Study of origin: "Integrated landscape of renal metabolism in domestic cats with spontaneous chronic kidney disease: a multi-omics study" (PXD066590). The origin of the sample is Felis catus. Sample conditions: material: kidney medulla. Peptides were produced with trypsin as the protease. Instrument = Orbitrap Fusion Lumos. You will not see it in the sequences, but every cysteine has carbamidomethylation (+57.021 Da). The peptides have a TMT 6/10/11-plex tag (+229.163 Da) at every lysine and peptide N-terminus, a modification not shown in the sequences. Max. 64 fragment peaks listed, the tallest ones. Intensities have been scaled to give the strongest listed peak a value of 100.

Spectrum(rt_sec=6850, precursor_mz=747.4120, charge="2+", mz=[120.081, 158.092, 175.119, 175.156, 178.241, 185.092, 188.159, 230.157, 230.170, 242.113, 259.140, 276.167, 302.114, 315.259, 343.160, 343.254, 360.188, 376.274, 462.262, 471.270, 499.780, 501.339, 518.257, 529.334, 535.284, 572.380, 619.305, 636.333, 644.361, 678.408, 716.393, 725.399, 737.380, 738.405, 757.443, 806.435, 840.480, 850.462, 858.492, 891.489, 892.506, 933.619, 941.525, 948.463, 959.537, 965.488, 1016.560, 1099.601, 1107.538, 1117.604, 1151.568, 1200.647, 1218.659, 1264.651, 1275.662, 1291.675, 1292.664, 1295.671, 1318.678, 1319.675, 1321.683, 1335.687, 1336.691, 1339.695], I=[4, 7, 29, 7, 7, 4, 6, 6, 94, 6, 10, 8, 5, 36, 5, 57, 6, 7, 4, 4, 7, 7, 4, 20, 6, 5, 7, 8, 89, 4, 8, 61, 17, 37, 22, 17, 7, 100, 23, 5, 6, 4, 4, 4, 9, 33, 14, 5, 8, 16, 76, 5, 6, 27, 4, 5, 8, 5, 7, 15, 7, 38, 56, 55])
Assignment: LWDLTTGTTTR
Probability: 99%
Also possible: none found
Calculated mass: 1492.8088 Da | Backbone bonds with an ion: 10 of 10 | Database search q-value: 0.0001 | Protein: Small ribosomal subunit protein RACK1 (RACK1, A0ABI7Z9T3) | Residues: 196-206 | Protein's organism: Felis catus | Order not fixed by the main ion series: none
Peak identities: y1 at 175.12, y2 at 276.17, y5 at 535.28, y6 at 636.33, y7 at 737.38, y8 at 850.46, y9 at 965.49, y10 at 1151.57, b1 at 343.25, b2 at 529.33, b3 at 644.36, b4 at 757.44, b5 at 858.49, b6 at 959.54, b7 at 1016.56, b8 at 1117.60, b9 at 1218.66, y1-NH3 at 158.09, y2-NH3 at 259.14, y3-NH3 at 360.19, y5-NH3 at 518.26, y6-NH3 at 619.31, y9-NH3 at 948.46, b5-H2O at 840.48, b6-H2O at 941.53, b8-H2O at 1099.60, b9-H2O at 1200.65, a1 at 315.26, a2 at 501.34, precursor-H2O++ at 738.41, internal WD at 302.11, tag ion at 230.17